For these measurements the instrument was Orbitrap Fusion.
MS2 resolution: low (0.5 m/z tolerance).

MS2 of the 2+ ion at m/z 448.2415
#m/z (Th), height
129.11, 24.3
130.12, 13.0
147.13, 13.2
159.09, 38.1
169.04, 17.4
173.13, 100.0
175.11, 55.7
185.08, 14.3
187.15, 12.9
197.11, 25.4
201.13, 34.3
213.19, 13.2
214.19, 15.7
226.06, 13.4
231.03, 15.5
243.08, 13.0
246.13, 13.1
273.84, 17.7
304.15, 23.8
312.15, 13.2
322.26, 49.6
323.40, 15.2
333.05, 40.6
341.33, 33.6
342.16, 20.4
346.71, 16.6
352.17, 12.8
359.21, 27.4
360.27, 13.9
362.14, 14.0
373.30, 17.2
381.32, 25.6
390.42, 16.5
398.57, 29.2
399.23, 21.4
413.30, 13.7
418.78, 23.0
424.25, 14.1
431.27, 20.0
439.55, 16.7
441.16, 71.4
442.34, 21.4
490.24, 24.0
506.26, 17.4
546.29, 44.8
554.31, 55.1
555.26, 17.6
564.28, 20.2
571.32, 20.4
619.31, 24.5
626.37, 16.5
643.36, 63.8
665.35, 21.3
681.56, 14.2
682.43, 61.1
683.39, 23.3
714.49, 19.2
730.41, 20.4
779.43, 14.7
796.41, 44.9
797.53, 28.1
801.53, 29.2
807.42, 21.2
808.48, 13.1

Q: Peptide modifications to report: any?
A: Yes. Mods: phosphorylation on S6.

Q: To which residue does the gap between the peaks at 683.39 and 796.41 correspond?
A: Delta = 113.02; match: leucine or isoleucine (L/I) (residue mass 113.08).

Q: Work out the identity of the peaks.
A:
175.11	y1
441.16	y3
555.26	y5
683.39	y6
796.41	y7
213.19	b2
341.33	b3
665.35	y6-H2O
779.43	y7-NH3
381.32	b4-NH3
439.55	p-H2O 2+
442.34	y3 iso1
797.53	y7 iso1

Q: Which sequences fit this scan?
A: VLKGGS[Phospho]VR
Posterior probability: 0.98

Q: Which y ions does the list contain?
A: y1, y3, y5, y6 and y7.